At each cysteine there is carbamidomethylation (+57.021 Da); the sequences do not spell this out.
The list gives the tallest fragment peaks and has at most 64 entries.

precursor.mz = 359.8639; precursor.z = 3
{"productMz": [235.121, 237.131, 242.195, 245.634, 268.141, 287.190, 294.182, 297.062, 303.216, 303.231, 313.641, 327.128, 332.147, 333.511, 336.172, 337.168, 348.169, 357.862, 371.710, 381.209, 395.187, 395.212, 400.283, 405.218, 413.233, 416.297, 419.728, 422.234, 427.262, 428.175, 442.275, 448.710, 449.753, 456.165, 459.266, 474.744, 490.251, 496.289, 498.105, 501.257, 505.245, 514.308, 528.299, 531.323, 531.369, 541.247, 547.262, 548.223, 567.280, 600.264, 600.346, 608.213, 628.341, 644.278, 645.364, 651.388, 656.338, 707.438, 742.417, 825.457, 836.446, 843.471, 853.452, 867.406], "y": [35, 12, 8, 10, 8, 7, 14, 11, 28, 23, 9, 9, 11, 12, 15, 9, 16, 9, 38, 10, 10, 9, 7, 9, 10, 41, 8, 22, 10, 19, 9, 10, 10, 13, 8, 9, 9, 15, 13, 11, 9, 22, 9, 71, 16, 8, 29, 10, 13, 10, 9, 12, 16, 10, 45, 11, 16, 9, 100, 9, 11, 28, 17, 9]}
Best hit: HPTPNDIKR - almost certain, 99%
Modified residues: none
Monoisotopic mass: 1076.5727 Da
Precursor error: -2.6 ppm
Intensity explained: 52%
Fragment matches:
- y2+, 303.22
- y3+, 416.30
- y4+, 531.32
- y5+, 645.36
- y6+, 742.42
- y6++, 371.71
- y7+, 843.47
- y7++, 422.23
- b2+, 235.12
- b3+, 336.17
- b5+, 547.26
- y4-NH3+, 514.31
- y5-NH3+, 628.34
- y7-H2O+, 825.46
- y7-H2O++, 413.23
- b6-H2O+, 644.28
- int(PND), 327.13
- int(TPND), 428.18

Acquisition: Species: Flavobacterium sp. F52. Recorded for this sample: strain: DSM2064 (UW101); material: whole cells; medium: minimal A medium with xyloglucan. Enzymatic digestion was performed using trypsin. The measurements were made on Orbitrap Fusion.